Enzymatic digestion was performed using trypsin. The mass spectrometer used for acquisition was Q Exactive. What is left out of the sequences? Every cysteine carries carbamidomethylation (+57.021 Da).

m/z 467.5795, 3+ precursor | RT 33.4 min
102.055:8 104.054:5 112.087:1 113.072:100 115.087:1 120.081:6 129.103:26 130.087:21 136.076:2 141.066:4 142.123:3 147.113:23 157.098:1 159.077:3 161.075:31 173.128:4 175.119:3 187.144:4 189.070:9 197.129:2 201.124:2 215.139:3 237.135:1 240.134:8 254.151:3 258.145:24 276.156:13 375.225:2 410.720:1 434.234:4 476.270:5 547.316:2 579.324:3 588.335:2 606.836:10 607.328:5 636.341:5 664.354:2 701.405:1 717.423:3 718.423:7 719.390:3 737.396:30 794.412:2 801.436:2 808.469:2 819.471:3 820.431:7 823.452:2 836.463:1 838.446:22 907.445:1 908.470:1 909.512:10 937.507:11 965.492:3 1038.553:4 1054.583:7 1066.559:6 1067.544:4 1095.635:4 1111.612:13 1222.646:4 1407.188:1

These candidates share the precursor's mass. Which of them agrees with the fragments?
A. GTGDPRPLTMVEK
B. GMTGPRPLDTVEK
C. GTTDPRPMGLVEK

Option B.

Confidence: 99%
Matched peaks:
ion	m/z
immonium E	102.055
immonium M	104.054
immonium R-NH3	112.087
y1-H2O	129.103
y1-NH3	130.087
y1	147.113
a2	161.075
b2	189.070
y2-H2O	258.145
y2	276.156
y3	375.225
y4	476.270
internal-PRPLD	579.324
y11²⁺	606.836
y7	801.436
b9-H2O	907.445
y9	1054.583
y10	1111.612